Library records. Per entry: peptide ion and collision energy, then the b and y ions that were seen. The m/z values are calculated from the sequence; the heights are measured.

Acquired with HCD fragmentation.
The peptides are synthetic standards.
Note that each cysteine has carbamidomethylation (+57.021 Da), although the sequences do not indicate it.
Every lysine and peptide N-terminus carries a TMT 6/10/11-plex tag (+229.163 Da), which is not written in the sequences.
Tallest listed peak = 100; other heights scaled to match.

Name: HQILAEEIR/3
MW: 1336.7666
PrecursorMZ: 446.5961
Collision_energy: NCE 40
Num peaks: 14
175.119 39 y1
184.118 21 b1(2+)
248.147 100 b2(2+)
288.203 54 y2
304.690 9 b3(2+)
361.232 1 b4(2+)
367.229 85 b1
417.246 11 y3
495.288 54 b2
546.288 10 y4
608.372 9 b3
617.325 33 y5
730.409 22 y6
843.493 3 y7

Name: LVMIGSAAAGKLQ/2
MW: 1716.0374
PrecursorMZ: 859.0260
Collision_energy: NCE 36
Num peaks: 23
147.076 8 y1
343.254 100 b1
442.323 84 b2
573.363 87 b3
617.418 9 y3
674.440 28 y4
686.447 38 b4
729.449 36 b11(2+)
743.469 16 b5
745.477 23 y5
785.991 19 b12(2+)
816.514 21 y6
830.501 16 b6
887.551 16 y7
901.538 16 b7
972.575 18 b8
974.583 12 y8
1031.605 52 y9
1043.612 12 b9
1100.634 5 b10
1144.689 22 y10
1275.729 26 y11
1374.798 17 y12

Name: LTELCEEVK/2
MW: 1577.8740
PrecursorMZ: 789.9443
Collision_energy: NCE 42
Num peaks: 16
343.254 69 b1
376.276 69 y1
444.302 46 b2
475.344 34 y2
573.345 100 b3
604.387 19 y3
686.429 35 b4
733.429 12 y4
846.459 23 b5
893.460 17 y5
975.502 25 b6
1006.544 9 y6
1104.544 20 b7
1135.587 3 y7
1203.613 4 b8
1236.634 6 y8

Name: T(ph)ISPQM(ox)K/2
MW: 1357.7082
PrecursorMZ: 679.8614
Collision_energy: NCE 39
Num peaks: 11
374.715 35 y4(2+)
376.276 100 y1
411.184 97 b1
418.231 9 y5(2+)
523.311 20 y2
524.268 9 b2
611.300 15 b3
651.370 8 y3
748.422 58 y4
835.455 33 y5
948.539 17 y6

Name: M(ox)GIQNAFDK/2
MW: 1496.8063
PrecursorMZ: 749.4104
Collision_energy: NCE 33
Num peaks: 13
376.276 100 y1
377.206 12 b1
434.227 5 b2
491.303 12 y2
547.311 5 b3
638.371 15 y3
675.370 12 b4
709.408 38 y4
789.413 5 b5
823.451 12 y5
951.510 12 y6
1064.594 2 y7
1121.615 15 y8

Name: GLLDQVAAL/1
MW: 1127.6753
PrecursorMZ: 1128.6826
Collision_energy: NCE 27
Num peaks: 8
287.192 4 b1
400.276 14 b2
513.360 24 b3
628.387 95 b4
756.445 56 b5
855.514 100 b6
926.551 78 b7
997.588 72 b8

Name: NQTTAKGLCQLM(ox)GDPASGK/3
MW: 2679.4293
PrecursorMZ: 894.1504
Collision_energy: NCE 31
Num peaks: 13
344.213 5 b1
433.297 5 y2
520.329 10 y3
551.835 10 b6(2+)
636.887 10 b8(2+)
688.419 100 y5
716.903 10 b9(2+)
780.932 20 b10(2+)
837.474 25 b11(2+)
860.468 15 y7
910.992 10 b12(2+)
997.016 55 b14(2+)
1007.503 5 y8

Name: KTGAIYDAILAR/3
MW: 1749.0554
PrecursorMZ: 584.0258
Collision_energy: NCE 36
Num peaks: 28
175.119 45 y1
246.156 4 y2
294.218 7 b1(2+)
344.742 6 b2(2+)
359.240 6 y3
373.252 12 b3(2+)
408.771 34 b4(2+)
465.313 26 b5(2+)
472.324 4 y4
543.361 52 y5
546.845 9 b6(2+)
587.428 2 b1
604.358 100 b7(2+)
639.877 87 b8(2+)
658.388 15 y6
696.419 35 b9(2+)
745.497 2 b3
752.961 8 b10(2+)
816.534 5 b4
821.452 25 y7
929.618 3 b5
934.536 11 y8
1005.573 5 y9
1062.594 9 y10
1163.642 12 y11
1207.709 2 b7
1278.746 5 b8
1391.830 2 b9

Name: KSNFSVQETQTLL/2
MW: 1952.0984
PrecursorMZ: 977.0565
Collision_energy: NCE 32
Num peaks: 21
132.102 1 y1
245.186 5 y2
346.234 2 y3
474.292 2 y4
561.340 28 b6(2+)
587.428 12 b1
625.369 62 b7(2+)
674.460 4 b2
689.890 100 b8(2+)
740.414 77 b9(2+)
788.503 8 b3
804.443 81 b10(2+)
854.967 54 b11(2+)
911.509 9 b12(2+)
935.571 9 b4
1022.604 16 b5
1121.672 21 b6
1249.730 14 b7
1378.773 10 b8
1479.821 4 b9
1607.879 2 b10

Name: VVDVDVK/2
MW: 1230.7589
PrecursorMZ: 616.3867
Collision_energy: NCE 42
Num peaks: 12
329.239 90 b1
376.276 63 y1
428.307 28 b2
475.344 100 y2
543.334 85 b3
590.371 22 y3
642.402 12 b4
689.440 26 y4
757.429 55 b5
804.466 14 y5
856.498 8 b6
903.535 17 y6

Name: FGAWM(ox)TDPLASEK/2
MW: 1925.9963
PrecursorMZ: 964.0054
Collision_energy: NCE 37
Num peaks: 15
376.276 36 y1
377.239 21 b1
434.260 22 b2
505.297 50 b3
592.350 27 y3
663.387 62 y4
691.377 25 b4
776.472 4 y5
838.412 3 b5
873.524 100 y6
939.460 2 b6
988.551 14 y7
1054.487 9 b7
1089.599 8 y8
1236.634 1 y9

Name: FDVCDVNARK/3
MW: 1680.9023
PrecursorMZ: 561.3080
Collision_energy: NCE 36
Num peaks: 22
266.692 1 y2(2+)
302.211 3 y3(2+)
359.232 3 y4(2+)
376.276 16 y1
377.239 5 b1
408.766 100 y5(2+)
466.280 2 y6(2+)
492.266 30 b2
546.295 4 y7(2+)
591.334 15 b3
595.829 29 y8(2+)
653.343 12 y9(2+)
717.457 1 y4
751.365 6 b4
816.525 2 y5
866.392 63 b5
931.552 1 y6
965.460 5 b6
1079.503 3 b7
1091.583 3 y7
1150.540 2 b8
1305.678 1 y9

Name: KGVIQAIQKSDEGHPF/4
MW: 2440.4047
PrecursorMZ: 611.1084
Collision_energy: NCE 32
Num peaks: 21
166.086 3 y1
263.139 100 y2
372.263 8 b3(2+)
428.805 7 b4(2+)
457.219 2 y4
492.834 11 b5(2+)
528.352 15 b6(2+)
552.038 6 b9(3+)
581.048 2 b10(3+)
584.895 7 b7(2+)
586.262 4 y5
619.391 33 b11(3+)
648.924 4 b8(2+)
662.405 22 b12(3+)
681.412 52 b13(3+)
693.864 1 y10(2+)
727.098 56 b14(3+)
827.553 2 b9(2+)
928.582 3 b11(2+)
993.104 2 b12(2+)
1021.614 11 b13(2+)